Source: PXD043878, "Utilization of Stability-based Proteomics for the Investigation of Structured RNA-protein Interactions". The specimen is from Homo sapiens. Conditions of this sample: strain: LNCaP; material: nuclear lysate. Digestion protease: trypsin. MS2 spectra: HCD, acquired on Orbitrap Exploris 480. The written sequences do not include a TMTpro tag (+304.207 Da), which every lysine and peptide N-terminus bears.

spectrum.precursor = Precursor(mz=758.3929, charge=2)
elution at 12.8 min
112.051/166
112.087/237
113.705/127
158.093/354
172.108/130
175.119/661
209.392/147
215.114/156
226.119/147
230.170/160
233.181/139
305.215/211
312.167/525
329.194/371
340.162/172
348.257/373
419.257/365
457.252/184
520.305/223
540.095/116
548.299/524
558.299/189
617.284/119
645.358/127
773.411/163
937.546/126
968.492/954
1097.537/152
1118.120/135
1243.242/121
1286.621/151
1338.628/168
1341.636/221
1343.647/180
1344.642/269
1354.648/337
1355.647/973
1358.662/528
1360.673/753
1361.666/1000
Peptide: NEPQNATGAPGR - very strong, 99%
Calculated monoisotopic mass: 1514.7762 Da | Precursor error: -3.3 ppm | Cleavages seen: 8 of 11 | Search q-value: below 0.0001 | Source protein: Ras-related protein Rab-5C (RAB5C, P51148) | Observed mass: 1514.771 Da
Fragment assignments: Imm-R-NH3 (112.09), y1-NH3 (158.09), y1 (175.12), y2-NH3 (215.11), internal PQ (226.12), intact tag (305.22), y3-NH3 (312.17), y3 (329.19), internal PQN (340.16), b1 (419.26), y5 (457.25), a2 (520.31), b2 (548.30), y6 (558.30), b3 (645.36), b4 (773.41), y10 (968.49), y11 (1097.54)